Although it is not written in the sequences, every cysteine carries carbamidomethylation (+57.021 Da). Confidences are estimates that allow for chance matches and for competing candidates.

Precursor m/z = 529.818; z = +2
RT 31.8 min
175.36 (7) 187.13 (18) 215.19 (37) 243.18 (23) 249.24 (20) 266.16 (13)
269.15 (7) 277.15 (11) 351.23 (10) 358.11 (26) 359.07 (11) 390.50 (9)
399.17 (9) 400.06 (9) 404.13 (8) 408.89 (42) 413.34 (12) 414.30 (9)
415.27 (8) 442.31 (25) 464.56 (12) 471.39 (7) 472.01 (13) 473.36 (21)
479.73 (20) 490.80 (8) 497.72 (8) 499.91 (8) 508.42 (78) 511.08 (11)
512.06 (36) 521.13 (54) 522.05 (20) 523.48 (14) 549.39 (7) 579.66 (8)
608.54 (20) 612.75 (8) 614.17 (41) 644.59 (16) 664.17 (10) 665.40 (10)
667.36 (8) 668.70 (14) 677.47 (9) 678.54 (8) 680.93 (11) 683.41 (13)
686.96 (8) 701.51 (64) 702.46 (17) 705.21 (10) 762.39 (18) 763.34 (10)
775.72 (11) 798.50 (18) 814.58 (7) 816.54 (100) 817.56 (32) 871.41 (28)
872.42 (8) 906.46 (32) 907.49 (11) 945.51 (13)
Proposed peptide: LEDGPK[+6.0201]FLK[+6.0201]
Confidence in the match: confident
Modifications: a heavy SILAC label on K6 and a heavy SILAC label on K9 | Chemical formula: C37[13C]12H79N11O14 | Calculated mass: 1057.6211 Da | Bonds covered: 8 of 8 | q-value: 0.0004 | Protein match: Elongation factor 1-alpha 1 (Eef1a1, P10126) | Organism: Mus musculus
Fragment matches: 215.19: a2; 243.18: b2; 249.24: y2-NH3; 266.16: y2; 351.23: y6++; 358.11: b3; 408.89: y7++; 413.34: y3; 473.36: y8++; 512.06: b5; 521.13: prec-H2O++; 644.59: y5; 701.51: y6; 702.46: y6 iso1; 798.50: y7-H2O; 816.54: y7; 817.56: y7 iso1; 906.46: b8; 907.49: b8 iso1; 945.51: y8

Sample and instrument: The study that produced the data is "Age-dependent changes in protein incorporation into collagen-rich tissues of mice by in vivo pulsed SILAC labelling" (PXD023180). Taxonomy: Mus musculus. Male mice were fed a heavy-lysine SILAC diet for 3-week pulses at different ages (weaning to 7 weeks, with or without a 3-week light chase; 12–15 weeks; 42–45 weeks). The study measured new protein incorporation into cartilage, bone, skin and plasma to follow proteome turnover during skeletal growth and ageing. Recorded for this sample: treatment: pulsed SILAC heavy lysine diet. Peptides were produced with trypsin as the protease. Fragmentation technique: CID. Fragment tolerance: 0.5 m/z.